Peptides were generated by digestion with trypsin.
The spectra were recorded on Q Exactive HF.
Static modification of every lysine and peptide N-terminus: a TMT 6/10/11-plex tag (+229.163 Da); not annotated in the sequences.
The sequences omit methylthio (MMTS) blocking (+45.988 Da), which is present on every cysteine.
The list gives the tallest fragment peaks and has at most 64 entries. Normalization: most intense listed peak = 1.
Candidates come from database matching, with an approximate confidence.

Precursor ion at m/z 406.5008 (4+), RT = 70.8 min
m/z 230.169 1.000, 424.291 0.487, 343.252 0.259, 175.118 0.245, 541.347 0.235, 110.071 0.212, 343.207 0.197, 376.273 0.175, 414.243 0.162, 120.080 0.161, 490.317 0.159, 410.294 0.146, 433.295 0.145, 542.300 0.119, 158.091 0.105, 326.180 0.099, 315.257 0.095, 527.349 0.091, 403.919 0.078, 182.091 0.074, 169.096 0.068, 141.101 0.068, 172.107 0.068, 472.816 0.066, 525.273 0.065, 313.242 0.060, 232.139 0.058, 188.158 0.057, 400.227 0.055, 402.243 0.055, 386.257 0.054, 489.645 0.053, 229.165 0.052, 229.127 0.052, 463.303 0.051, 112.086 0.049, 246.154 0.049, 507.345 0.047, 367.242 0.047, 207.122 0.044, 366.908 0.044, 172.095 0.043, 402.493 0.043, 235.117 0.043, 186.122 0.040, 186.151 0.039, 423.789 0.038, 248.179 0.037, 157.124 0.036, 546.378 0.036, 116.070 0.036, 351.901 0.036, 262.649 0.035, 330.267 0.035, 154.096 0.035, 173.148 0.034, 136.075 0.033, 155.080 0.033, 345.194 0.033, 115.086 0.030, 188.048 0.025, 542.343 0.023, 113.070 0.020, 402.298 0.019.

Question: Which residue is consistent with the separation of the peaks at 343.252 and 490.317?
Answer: Observed difference: 147.065. Matching residue: phenylalanine (F). Residue mass: 147.068.

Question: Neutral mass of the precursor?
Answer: First m/z − 1.00728, then × 4: 1621.974 Da.

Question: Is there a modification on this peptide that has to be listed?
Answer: No modification to report.

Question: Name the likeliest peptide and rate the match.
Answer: LFKPHQAPAR
ID confidence: near certain

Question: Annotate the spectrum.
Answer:
* 175.118 = y1
* 246.154 = y2
* 343.207 = y3
* 172.107 = y3²⁺
* 414.243 = y4
* 542.300 = y5
* 343.252 = b1
* 490.317 = b2
* 424.291 = b3²⁺
* 472.816 = b4²⁺
* 541.347 = b5²⁺
* 403.919 = b6³⁺
* 158.091 = y1-NH3
* 229.127 = y2-NH3
* 326.180 = y3-NH3
* 525.273 = y5-NH3
* 315.257 = a1
* 402.243 = prec-NH3⁴⁺
* 141.101 = int(AP-CO)
* 169.096 = int(AP)
* 207.122 = int(PH-CO)
* 235.117 = int(PH)
* 110.071 = immonium H
* 112.086 = immonium R-NH3
* 120.080 = immonium F
* 230.169 = tag ion
* 402.493 = prec-NH3⁴⁺ 13C

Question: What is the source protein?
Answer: Eukaryotic translation initiation factor 3 subunit H (Eif3h, Q91WK2, Mus musculus), residues 304 to 313 (shared; other genes: 2).

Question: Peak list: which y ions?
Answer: y1, y2, y3, y4 and y5.